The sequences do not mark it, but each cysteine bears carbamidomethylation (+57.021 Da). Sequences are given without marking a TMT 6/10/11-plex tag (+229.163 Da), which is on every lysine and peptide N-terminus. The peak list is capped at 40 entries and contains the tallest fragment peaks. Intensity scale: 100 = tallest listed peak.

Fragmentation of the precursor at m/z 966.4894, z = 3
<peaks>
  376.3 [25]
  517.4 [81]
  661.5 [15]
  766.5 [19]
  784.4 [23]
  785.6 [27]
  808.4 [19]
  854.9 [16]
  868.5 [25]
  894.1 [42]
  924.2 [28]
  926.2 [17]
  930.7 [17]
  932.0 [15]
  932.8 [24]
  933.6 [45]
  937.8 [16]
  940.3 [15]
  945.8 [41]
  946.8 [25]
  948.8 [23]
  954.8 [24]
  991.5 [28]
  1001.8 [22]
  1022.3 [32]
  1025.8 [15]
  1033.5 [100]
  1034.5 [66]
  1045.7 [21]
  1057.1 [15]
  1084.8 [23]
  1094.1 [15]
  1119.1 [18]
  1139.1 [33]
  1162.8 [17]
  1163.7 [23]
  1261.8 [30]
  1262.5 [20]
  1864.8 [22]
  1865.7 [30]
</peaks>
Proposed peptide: CIEMGGNPLENSGFEPGAFDGLK - good
Elemental formula: C121[13C]8H199N29[15N]2O40S2
Calculated mass: 2896.4141 Da
Precursor mass error: +11.1 ppm
Intensity explained: 53%
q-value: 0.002
Protein match: Biglycan (BGN, P21810)
Position in protein: 187-209
Protein's organism: Homo sapiens
Precursor neutral mass: 2896.446 Da
Specificity: one end was not made by the enzyme
Order not shown by the fragments: C1-N7, P8-E10, N11-S12, G13-F14, P16-A18, D20-L22
Assignments:
- 1033.5: y8+
- 517.4: y8++
- 1034.5: y8+ M+1
- 1865.7: b15+ M+1
- 1261.8: b22++
- 991.5: b7+
- 924.2: b15-H2O++
- 376.3: y1+
- 868.5: b14++
- 932.8: b15++
- 784.4: y13++
- 1864.8: b15+
- 1045.7: b18++
- 808.4: y5+
- 766.5: b12++
- 1119.1: b19++
- 1162.8: y9+
- 661.5: y4+

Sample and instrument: The sample material stems from Homo sapiens. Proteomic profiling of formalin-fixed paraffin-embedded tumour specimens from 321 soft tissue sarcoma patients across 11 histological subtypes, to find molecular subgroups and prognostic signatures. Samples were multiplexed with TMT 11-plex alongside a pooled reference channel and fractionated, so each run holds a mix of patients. Sample details: material: formalin-fixed paraffin-embedded tumour tissue; clinical group: soft tissue sarcoma; mixed: 10 sarcoma patient samples plus pooled reference; fraction: high-pH fraction 05. Digestion was done with trypsin. Spectra were recorded on Orbitrap Fusion Lumos using CID fragmentation. Low-resolution MS/MS; allow 0.5 m/z on fragment masses.